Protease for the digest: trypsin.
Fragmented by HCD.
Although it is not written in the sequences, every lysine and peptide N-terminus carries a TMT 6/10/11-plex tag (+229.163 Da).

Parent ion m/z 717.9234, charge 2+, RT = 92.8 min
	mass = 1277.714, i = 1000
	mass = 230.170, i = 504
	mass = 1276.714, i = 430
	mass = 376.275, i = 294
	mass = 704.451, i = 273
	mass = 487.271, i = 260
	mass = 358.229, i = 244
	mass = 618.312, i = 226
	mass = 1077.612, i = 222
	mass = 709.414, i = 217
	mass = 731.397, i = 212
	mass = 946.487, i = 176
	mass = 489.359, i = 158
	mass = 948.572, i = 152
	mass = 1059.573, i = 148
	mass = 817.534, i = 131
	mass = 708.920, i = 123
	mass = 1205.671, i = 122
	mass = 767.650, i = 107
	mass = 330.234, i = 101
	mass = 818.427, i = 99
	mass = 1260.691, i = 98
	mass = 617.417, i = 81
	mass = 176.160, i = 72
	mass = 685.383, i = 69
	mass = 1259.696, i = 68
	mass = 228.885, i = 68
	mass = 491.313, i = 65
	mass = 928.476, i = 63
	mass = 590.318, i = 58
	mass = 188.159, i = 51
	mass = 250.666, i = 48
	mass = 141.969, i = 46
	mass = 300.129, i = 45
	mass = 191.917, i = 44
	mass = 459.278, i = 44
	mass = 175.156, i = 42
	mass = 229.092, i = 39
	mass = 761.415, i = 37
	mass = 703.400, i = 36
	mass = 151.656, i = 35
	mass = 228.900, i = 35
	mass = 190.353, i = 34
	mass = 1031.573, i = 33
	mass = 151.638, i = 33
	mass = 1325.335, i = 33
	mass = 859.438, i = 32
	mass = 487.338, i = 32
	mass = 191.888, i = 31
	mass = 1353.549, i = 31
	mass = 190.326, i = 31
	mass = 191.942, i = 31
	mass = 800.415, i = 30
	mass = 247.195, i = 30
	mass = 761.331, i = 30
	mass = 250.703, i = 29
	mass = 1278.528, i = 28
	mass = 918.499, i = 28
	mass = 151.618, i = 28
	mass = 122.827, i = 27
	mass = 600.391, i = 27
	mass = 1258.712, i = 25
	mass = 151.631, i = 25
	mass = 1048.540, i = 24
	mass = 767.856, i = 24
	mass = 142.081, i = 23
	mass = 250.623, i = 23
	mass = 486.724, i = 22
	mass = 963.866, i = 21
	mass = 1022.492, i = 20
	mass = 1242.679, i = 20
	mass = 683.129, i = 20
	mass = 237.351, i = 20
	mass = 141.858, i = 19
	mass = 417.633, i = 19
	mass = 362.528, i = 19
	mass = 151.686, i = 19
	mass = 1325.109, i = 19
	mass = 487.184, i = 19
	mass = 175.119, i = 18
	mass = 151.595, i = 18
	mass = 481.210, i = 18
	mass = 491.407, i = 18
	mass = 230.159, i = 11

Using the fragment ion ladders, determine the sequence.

Since the precursor at m/z 717.9234 has charge 2+, its neutral mass is 1433.832 Da.

Stepping through the y ions from the C-terminus, beginning from water plus a proton (19.018):
y1 376.275: +357.257 = K(+229.16)
y2 489.359: +113.084 = L/I
y3 617.417: +128.058 = Q
y4 704.451: +87.034 = S
y5 817.534: +113.083 = L/I
y6 948.572: +131.038 = M
y7 1077.612: +129.040 = E
MH+ minus the last y ion: 357.23 = Q with the terminal +229.16

Beginning at a proton (1.007), read the b ions from the N-terminus:
b1 358.229: +357.222 = Q with the terminal +229.16
b2 487.271: +129.042 = E
b3 618.312: +131.041 = M
b4 731.397: +113.085 = L/I
b5 818.427: +87.030 = S
b6 946.487: +128.060 = Q
b7 1059.573: +113.086 = L/I
What remains between the final b ion and the whole peptide (MH+, less water)? 357.26 = K(+229.16)

QEMLSQLK, calculated mass 1433.832 Da, is the peptide that was matched. The masses do not tell L from I, so that choice is not read from the ladders.

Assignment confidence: confident
Fragment ions: 230.170: intact tag; 330.234: a1; 358.229: b1; 376.275: y1; 459.278: a2; 487.271: b2; 489.359: y2; 590.318: a3; 600.391: y3-NH3; 617.417: y3; 618.312: b3; 703.400: a4; 704.451: y4; 708.920: prec-H2O²⁺; 709.414: prec-NH3²⁺; 731.397: b4; 800.415: b5-H2O; 817.534: y5; 818.427: b5; 928.476: b6-H2O; 946.487: b6; 948.572: y6; 1031.573: a7; 1059.573: b7; 1077.612: y7